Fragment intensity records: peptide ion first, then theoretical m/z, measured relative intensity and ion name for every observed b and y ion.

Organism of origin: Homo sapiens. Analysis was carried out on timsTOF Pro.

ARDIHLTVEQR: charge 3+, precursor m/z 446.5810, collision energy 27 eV
228.146 | 23 [b2]
297.161 | 40 [b5++]
303.178 | 23 [y2]
343.172 | 50 [b3]
353.703 | 27 [b6++]
404.227 | 25 [b7++]
432.220 | 36 [y3]
441.743 | 20 [y7++]
456.257 | 49 [b4]
531.289 | 32 [y4]
582.312 | 10 [b10++]
593.315 | 100 [b5]
632.336 | 61 [y5]
745.420 | 19 [y6]
807.447 | 10 [b7]

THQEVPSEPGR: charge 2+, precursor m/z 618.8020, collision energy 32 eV
239.114 | 21 [b2]
329.193 | 29 [y3]
367.172 | 36 [b3]
458.236 | 3 [y4]
496.215 | 25 [b4]
545.268 | 15 [y5]
595.283 | 52 [b5]
642.321 | 100 [y6]
692.336 | 6 [b6]
741.389 | 17 [y7]
870.432 | 26 [y8]
908.411 | 3 [b8]
998.490 | 28 [y9]

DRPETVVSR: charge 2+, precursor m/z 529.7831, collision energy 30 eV
272.135 | 33 [b2]
361.219 | 69 [y3]
369.188 | 64 [b3]
460.288 | 79 [y4]
498.231 | 31 [b4]
561.336 | 76 [y5]
599.278 | 91 [b5]
690.378 | 42 [y6]
698.347 | 100 [b6]
787.431 | 78 [y7]
797.415 | 64 [b7]
884.447 | 60 [b8]

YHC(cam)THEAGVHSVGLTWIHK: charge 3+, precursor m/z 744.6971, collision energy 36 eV
284.172 | 13 [y2]
301.130 | 17 [b2]
397.256 | 96 [y3]
562.208 | 62 [b4]
589.327 | 42 [y10++]
596.751 | 100 [b10++]
684.383 | 13 [y5]
718.312 | 53 [b13++]
825.378 | 17 [b15++]
828.309 | 79 [b6]
854.488 | 62 [y7]
966.481 | 29 [y17++]
974.960 | 60 [b17++]
1055.436 | 31 [b9]

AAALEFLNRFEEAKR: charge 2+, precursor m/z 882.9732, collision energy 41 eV
327.203 | 70 [b4]
374.251 | 61 [y3]
503.294 | 99 [y4]
603.314 | 43 [b6]
632.336 | 100 [y5]
779.405 | 80 [y6]

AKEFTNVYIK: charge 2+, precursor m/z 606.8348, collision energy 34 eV
200.139 | 8 [b2]
260.197 | 69 [y2]
329.182 | 38 [b3]
423.260 | 70 [y3]
476.250 | 23 [b4]
522.329 | 26 [y4]
577.298 | 14 [b5]
636.372 | 13 [y5]
691.341 | 47 [b6]
737.419 | 100 [y6]
790.409 | 47 [b7]
884.488 | 49 [y7]
953.473 | 46 [b8]
1013.530 | 70 [y8]
1066.557 | 40 [b9]

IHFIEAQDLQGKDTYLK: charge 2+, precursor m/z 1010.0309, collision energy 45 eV
251.150 | 100 [b2]
260.197 | 81 [y2]
398.219 | 92 [b3]
423.260 | 77 [y3]
511.303 | 75 [b4]
524.308 | 64 [y4]
640.345 | 92 [b5]
711.382 | 70 [b6]
824.451 | 89 [y7]
839.441 | 66 [b7]
952.510 | 34 [y8]
1067.552 | 70 [b9]
1180.621 | 84 [y10]
1308.679 | 53 [y11]
1379.717 | 36 [y12]
1621.843 | 70 [y14]

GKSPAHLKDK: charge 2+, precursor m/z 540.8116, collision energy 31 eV
273.156 | 49 [b3]
370.208 | 23 [b4]
441.246 | 44 [b5]
691.389 | 31 [b7]
711.415 | 34 [y6]
808.468 | 100 [y7]
934.510 | 7 [b9]

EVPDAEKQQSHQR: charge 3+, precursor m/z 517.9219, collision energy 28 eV
303.178 | 7 [y2]
385.190 | 16 [b7++]
440.236 | 33 [y3]
456.244 | 18 [y7++]
512.235 | 15 [b5]
513.249 | 22 [b9++]
520.765 | 25 [y8++]
527.268 | 34 [y4]
556.284 | 30 [y9++]
613.797 | 24 [y10++]
641.278 | 15 [b6]
655.327 | 30 [y5]
662.324 | 100 [y11++]
783.386 | 18 [y6]
911.481 | 13 [y7]
1040.523 | 10 [y8]
1111.560 | 15 [y9]

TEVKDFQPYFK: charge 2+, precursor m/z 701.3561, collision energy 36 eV
231.098 | 100 [b2]
294.181 | 54 [y2]
457.245 | 54 [y3]
458.261 | 31 [b4]
554.297 | 91 [y4]
573.288 | 23 [b5]
682.356 | 10 [y5]
720.356 | 81 [b6]
829.424 | 11 [y6]
848.415 | 58 [b7]
944.451 | 12 [y7]
945.468 | 51 [b8]
1072.546 | 36 [y8]
1108.531 | 62 [b9]
1171.615 | 10 [y9]
1300.657 | 10 [y10]

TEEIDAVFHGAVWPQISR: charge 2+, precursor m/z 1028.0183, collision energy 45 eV
588.251 | 100 [b5]
600.346 | 69 [y5]
659.288 | 95 [b6]
956.531 | 95 [y8]
1013.553 | 65 [y9]

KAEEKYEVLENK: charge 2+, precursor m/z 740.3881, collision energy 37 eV
261.156 | 100 [y2]
329.182 | 40 [b3]
390.198 | 38 [y3]
458.225 | 81 [b4]
503.282 | 66 [y4]
586.320 | 43 [b5]
602.351 | 51 [y5]
731.393 | 52 [y6]
749.383 | 71 [b6]
878.425 | 8 [b7]
894.457 | 34 [y7]
977.494 | 34 [b8]
1022.552 | 12 [y8]
1090.578 | 34 [b9]
1151.594 | 46 [y9]
1219.620 | 18 [b10]
1280.637 | 34 [y10]
1333.663 | 17 [b11]
1351.674 | 36 [y11]